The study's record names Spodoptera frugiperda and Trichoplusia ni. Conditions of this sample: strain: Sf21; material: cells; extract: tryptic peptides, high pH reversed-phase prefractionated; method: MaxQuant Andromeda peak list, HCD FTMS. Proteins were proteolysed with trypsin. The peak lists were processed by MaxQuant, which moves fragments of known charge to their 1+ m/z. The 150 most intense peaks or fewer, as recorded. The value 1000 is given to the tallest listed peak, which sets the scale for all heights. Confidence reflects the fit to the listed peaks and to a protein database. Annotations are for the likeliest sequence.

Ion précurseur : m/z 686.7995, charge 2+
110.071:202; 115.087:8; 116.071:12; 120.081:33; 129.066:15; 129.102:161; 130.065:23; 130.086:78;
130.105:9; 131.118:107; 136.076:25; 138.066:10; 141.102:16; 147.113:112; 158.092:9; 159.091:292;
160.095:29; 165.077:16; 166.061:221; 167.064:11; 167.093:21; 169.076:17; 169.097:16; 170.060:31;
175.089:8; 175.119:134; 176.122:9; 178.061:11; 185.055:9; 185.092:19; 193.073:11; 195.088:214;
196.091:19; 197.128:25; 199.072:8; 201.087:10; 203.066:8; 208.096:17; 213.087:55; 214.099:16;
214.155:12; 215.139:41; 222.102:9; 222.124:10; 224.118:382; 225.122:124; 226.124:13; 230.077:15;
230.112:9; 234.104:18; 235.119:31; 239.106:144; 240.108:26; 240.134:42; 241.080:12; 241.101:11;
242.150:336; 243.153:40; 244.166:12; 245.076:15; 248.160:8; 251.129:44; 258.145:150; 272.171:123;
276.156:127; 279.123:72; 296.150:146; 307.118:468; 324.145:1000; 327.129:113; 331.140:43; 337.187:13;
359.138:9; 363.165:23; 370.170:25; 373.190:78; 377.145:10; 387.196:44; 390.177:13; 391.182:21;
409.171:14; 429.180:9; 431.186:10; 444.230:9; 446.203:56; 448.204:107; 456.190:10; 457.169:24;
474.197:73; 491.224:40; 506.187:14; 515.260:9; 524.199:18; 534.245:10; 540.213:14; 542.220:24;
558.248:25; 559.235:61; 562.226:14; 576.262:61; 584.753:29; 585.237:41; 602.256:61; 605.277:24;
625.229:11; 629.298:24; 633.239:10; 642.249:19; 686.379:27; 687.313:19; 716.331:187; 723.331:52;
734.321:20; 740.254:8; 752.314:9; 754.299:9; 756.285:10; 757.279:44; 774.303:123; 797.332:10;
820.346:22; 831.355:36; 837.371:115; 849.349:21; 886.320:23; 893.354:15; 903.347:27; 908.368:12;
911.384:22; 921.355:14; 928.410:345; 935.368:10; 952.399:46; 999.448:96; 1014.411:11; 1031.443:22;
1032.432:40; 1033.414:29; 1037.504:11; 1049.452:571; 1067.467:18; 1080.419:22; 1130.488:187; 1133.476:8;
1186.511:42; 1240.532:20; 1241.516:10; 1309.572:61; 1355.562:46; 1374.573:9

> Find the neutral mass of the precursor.
Taking the proton mass 1.00728 off the m/z and then multiplying by 2 gives 1371.584 Da.

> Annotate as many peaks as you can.
147.113 = y1 +K, 276.156 = y2 +E, 391.182 = y3 +D, 448.204 = y4 +G, 576.262 = y5 +Q, 723.331 = y6 +F, 837.371 = y7 +N, 952.399 = y8 +D, 1049.452 = y9 +P, 1186.511 = y10 +H, 324.145 = b2 +WH, 797.332 = b6, 129.102 = y1-H2O, 130.086 = y1-NH3, 258.145 = y2-H2O, 558.248 = y5-H2O, 559.235 = y5-NH3, 820.346 = y7-NH3, 935.368 = y8-NH3, 1031.443 = y9-H2O, 1032.432 = y9-NH3, 584.753 = y10-H2O 2+, 633.239 = b5-NH3, 908.368 = b7-NH3, 1080.419 = b9-NH3, 296.150 = a2, 185.092 = int PD-CO, 213.087 = int PD, 230.077 = int DN, 235.119 = int HP, 245.076 = int DE, 327.129 = int PDN, 377.145 = int DNF, 390.177 = int NFQ, 474.197 = int PDNF, 602.256 = int PDNFQ, 110.071 = H immonium, 120.081 = F immonium, 159.091 = W immonium, 130.105 = y1-H2O isotope, 160.095 = W immonium isotope

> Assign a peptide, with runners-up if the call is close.
WHPDNFQGDEK (very high, 99%)

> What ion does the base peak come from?
That peak, m/z 324.145, is b2: the first 2 residues (WH), charge 1+.

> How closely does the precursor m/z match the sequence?
The theoretical value, m/z 686.7995, yields a relative error of +0.1 ppm.

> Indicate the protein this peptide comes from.
SFRICE_002777 (SFRICE_002777, A0A2H1WBF0, Spodoptera frugiperda), residues 416 to 426 (shared; other genes: 2).